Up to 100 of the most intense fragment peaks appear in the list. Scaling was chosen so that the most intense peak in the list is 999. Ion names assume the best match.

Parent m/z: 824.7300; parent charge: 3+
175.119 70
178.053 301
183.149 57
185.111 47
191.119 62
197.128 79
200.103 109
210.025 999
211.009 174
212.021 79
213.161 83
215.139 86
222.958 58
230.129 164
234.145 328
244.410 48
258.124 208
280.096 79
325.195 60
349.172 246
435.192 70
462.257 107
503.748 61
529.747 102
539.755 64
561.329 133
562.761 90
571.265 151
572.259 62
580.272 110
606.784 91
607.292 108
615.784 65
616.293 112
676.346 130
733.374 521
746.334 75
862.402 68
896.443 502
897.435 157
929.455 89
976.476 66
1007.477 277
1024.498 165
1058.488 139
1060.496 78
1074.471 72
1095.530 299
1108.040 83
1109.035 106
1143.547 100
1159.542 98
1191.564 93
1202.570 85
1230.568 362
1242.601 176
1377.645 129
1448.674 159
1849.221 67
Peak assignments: 234.145 = y2; 349.172 = y3; 462.257 = y4; 561.329 = y5; 676.346 = y6; 733.374 = y7; 896.443 = y8; 1024.498 = y9; 1095.530 = y10; 1242.601 = y11; 1108.040 = y20++; 1143.547 = y21++; 258.124 = b2; 929.455 = b8; 1058.488 = b9; 529.747 = b9++; 1159.542 = b10; 580.272 = b10++; 1230.568 = b11; 615.784 = b11++; 1377.645 = b12; 1448.674 = b13; 1007.477 = y9-NH3; 503.748 = y9-H2O++; 539.755 = y10-NH3++; 571.265 = b10-H2O++; 606.784 = b11-H2O++; 230.129 = a2; 200.103 = AQ internal; 213.161 = VI internal; 607.292 = b11-H2O++ M+1
Putative IDs:
#1 WATDDRALETAFAQYGDVIDSK, very strong, 99%
Mods: none | Chemical formula: C109H162N28O38 | Precursor mass error: +3.1 ppm | Matched intensity: 61% | Backbone bonds with an ion: 15 of 21 | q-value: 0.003 | Observed mass: 2471.168 Da | Cleavage: one end was not made by the enzyme | Order taken from the database: T3-L8, S21-K22

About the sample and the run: Origin (species): Arabidopsis thaliana. Co-immunoprecipitation with tagged NEXT complex subunits (ZCCHC8A, ZCCHC8B, RBM7) and SERRATE from Arabidopsis flowers was used to identify interaction partners, compared with control IPs in wild-type Col-0. The study tests whether SERRATE recruits the nuclear exosome targeting complex to degrade primary miRNA precursors. Enzymatic digestion was performed using trypsin. Instrument: Q Exactive.